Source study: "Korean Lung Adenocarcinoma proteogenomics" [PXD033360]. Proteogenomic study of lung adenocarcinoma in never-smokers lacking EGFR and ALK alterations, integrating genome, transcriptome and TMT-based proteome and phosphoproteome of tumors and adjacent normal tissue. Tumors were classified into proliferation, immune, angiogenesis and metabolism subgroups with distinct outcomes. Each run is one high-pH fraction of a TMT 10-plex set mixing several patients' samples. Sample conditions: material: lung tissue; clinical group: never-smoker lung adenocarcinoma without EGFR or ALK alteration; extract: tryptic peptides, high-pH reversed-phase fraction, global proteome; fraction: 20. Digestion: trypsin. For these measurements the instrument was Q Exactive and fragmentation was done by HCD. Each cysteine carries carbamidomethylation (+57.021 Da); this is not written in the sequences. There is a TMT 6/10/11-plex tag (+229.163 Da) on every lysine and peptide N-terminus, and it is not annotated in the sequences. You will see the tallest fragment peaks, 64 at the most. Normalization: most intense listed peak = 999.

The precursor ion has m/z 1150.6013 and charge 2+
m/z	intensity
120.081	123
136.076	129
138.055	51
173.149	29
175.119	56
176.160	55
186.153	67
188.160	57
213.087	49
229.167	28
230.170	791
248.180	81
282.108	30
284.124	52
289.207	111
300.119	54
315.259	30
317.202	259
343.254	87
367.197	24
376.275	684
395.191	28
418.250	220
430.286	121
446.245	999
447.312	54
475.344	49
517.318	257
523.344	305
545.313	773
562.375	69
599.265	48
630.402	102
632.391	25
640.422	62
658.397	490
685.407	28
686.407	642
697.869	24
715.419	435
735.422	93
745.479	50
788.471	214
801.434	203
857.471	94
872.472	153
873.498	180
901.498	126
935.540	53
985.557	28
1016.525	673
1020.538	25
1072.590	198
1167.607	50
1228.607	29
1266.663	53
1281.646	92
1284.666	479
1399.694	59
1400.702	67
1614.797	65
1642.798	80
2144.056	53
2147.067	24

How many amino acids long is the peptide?
A total of 16 residues.

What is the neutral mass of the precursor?
2299.188 Da. Working: subtract the proton mass 1.00728 from the m/z, then multiply by 2.

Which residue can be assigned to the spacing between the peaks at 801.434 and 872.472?
The gap is 71.038, which matches alanine (A), residue mass 71.037.

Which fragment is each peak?
376.275 y_1 +K; 523.344 y_2 +F; 686.407 y_3 +Y; 801.434 y_4 +D; 872.472 y_5 +A; 985.557 y_6 +L; 1072.590 y_7 +S; 1284.666 y_9 +PD; 1399.694 y_10 +D; 1642.798 y_12 +GW; 317.202 b_1 +S; 446.245 b_2 +E; 545.313 b_3 +V; 658.397 b_4 +L; 715.419 b_5 +G; 901.498 b_6 +W; 1016.525 b_7 +D; 1228.607 b_9 +PD; 1614.797 b_13; 1266.663 y_9-H2O; 289.207 a_1; 418.250 a_2; 517.318 a_3; 630.402 a_4; 873.498 a_6; 213.087 int(DP); 282.108 int(PDS-H2O); 300.119 int(PDS); 599.265 int(PDSLAD); 120.081 F immonium; 136.076 Y immonium; 230.170 tag ion; 1400.702 y_10 13C

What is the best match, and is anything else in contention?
{"SEVLGWDPDSLADYFK": "firm, 99%"}

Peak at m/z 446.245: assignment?
The peak at m/z 446.245 is assigned to b_2, which represents the first 2 residues (SE), charge 1+.

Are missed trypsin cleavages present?
No site was missed.